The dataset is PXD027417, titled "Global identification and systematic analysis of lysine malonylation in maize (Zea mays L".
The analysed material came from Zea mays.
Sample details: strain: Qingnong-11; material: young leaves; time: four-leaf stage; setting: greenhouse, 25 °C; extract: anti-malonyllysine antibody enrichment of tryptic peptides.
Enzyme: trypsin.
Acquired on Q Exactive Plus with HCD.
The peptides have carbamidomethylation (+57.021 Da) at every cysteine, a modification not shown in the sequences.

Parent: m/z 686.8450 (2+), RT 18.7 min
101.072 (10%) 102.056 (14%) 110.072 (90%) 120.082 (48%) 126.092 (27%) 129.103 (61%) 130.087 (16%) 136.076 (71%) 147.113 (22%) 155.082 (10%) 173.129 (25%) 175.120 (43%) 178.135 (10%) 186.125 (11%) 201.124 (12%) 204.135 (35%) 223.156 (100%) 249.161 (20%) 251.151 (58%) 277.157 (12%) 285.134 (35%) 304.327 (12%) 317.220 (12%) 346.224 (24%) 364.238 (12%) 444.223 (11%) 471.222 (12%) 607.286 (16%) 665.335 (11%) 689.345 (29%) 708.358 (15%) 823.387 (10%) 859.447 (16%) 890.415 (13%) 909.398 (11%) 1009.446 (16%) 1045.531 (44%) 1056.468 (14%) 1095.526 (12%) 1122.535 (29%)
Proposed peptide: HIIGEN[Deamidated]DEFIGK
How sure: 99%
Other contenders: none close
Mods: deamidation on N6 | Monoisotopic mass: 1371.6670 Da | Mass error: +6.1 ppm | Bond coverage: 8 of 11
Peak assignments:
mz,ion
102.056,imm(E)
110.072,imm(H)
120.082,imm(F)
129.103,y1-H2O+
130.087,y1-NH3+
147.113,y1+
186.125,y2-H2O+
204.135,y2+
223.156,a2+
251.151,b2+
317.220,y3+
346.224,b3-H2O+
364.238,b3+
665.335,b6+
708.358,y6+
823.387,y7+
909.398,b8+
1009.446,y9+
1056.468,b9+
1122.535,y10+